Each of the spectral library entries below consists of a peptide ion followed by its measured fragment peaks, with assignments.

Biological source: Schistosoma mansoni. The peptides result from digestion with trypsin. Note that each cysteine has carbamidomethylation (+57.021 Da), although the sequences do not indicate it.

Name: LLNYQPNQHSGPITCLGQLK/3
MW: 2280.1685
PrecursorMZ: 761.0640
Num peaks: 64
157.133 5
174.574 5
175.119 7
181.098 4
183.149 4
185.165 8
199.181 100 a2+
201.123 5
204.136 5
209.092 5
209.103 12
212.103 14 internal PN
213.087 5
215.139 8 internal IT
227.175 39 b2+
228.135 19 internal LN
231.098 7
240.135 4
244.166 15
250.118 31 internal NY-CO
251.103 5
260.197 9 y2+
278.114 16 internal NY
288.202 4
292.130 10 internal YQ
340.161 26 internal QPN
341.219 30 b3+
365.218 4
371.228 4 y3-NH3+
388.259 4 y3+
389.146 5
391.198 7 internal LNY
392.772 10
392.804 15
398.213 5
406.174 19 internal NYQ
445.277 29 y4+
477.223 7 internal PNQH
504.284 8 b4+
546.244 6
548.965 5
558.363 9 y5+
588.257 5
600.341 6
718.391 23 y6+
812.165 6
816.922 6 y15-NH3++
819.439 36 y7+
825.427 26 y15++
831.406 13
832.385 5
928.155 6
1028.509 7
1029.578 25 y9+
1086.595 62 y10+
1107.572 11
1173.630 91 y11+
1205.559 8
1236.468 7
1310.687 37 y12+
1571.067 63
1571.331 11
1649.839 26 y15+
2269.425 10
Probability: 99%